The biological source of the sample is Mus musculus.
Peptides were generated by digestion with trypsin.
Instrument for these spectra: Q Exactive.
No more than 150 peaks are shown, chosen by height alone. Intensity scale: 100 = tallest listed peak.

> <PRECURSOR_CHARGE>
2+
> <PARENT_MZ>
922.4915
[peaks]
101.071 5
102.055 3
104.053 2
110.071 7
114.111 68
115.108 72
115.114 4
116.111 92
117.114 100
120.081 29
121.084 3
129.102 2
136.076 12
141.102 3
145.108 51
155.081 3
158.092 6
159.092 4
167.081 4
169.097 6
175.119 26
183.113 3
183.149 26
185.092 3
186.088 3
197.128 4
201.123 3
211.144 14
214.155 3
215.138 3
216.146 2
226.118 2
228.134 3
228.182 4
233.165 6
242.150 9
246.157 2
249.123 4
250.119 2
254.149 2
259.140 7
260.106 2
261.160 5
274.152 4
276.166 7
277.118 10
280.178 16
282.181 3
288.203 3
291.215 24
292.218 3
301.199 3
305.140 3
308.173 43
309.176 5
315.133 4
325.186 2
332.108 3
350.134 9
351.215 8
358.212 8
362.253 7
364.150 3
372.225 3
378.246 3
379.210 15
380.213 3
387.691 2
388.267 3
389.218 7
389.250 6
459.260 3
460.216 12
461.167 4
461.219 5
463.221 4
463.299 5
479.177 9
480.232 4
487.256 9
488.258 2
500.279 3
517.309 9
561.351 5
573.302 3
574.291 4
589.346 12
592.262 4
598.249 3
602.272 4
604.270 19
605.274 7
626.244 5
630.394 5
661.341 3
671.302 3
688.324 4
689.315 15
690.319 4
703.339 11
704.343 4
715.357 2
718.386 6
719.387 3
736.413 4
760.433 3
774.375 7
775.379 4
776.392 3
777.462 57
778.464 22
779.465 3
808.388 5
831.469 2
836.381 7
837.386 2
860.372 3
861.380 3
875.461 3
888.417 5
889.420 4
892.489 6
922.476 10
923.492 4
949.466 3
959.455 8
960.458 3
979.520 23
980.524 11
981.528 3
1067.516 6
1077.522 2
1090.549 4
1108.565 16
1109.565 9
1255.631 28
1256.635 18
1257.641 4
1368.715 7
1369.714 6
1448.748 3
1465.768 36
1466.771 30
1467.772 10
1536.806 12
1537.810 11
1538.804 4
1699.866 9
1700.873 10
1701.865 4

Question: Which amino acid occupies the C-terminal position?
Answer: Arginine (R).

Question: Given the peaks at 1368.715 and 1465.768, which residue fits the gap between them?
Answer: It works out to 97.053, which fits proline (P) (residue mass 97.053).

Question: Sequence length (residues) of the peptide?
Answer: The peptide is 14 residues long.

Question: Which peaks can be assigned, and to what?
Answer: y1 +R = 175.119, y2 +T = 276.166, y3 +I = 389.250, y4 +Q = 517.309, y5 +I = 630.394, y6 +F = 777.462, y7 +D = 892.489, y8 +S = 979.520, y9 +E = 1108.565, y10 +F = 1255.631, y11 +I = 1368.715, y12 +P = 1465.768, y13 +A = 1536.806, b1 +(+144.10)-Y = 308.173, b2 +A = 379.210, b4 +PI = 589.346, b5 +F = 736.413, b8 +ESD = 1067.516, y1-NH3 = 158.092, y2-NH3 = 259.140, y3-NH3 = 372.225, y4-NH3 = 500.279, y6-NH3 = 760.433, y7-NH3 = 875.461, y9-H2O = 1090.549, y12-NH3 = 1448.748, a1 = 280.178, a2 = 351.215, a4 = 561.351, internal AP-CO = 141.102, internal AP = 169.097, internal PI-CO = 183.149, internal IT-H2O = 197.128, internal PI = 211.144, internal IQ-CO = 214.155, internal IT = 215.138, internal IF-CO = 233.165, internal IQ = 242.150, internal FE-CO = 249.123, internal IF = 261.160, internal FE = 277.118, internal API = 282.181, internal ESD = 332.108, internal SDF = 350.134, internal PIF = 358.212, internal FES = 364.150, internal FIQ = 389.218, internal SDFI = 463.221, internal FESD = 479.177, internal PIFE = 487.256, internal PIFES = 574.291, internal PIFESD = 689.315, imm(Q) = 101.071, imm(E) = 102.055, imm(F) = 120.081, imm(Y) = 136.076, tag ion = 145.108, reporter = 114.111, reporter = 115.108, reporter = 115.114, reporter = 116.111, reporter = 117.114, imm(F) iso1 = 121.084, b1 iso1 = 309.176, b2 iso1 = 380.213, internal PIFE iso1 = 488.258, internal PIFESD iso1 = 690.319, y6 iso1 = 778.464, y6 iso2 = 779.465, y8 iso1 = 980.524, y8 iso2 = 981.528, y9 iso1 = 1109.565, y10 iso1 = 1256.635, y10 iso2 = 1257.641, y11 iso1 = 1369.714, y12 iso1 = 1466.771, y12 iso2 = 1467.772, y13 iso1 = 1537.810, y13 iso2 = 1538.804

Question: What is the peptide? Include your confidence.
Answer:
#1 (+144.10)-YAPIFESDFIQITR, probability 99%

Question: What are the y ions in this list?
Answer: y1, y2, y3, y4, y5, y6, y7, y8, y9, y10, y11, y12 and y13.

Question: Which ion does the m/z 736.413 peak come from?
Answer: The identity of the m/z 736.413 peak is b5: the first 5 residues (YAPIF), charge 1+.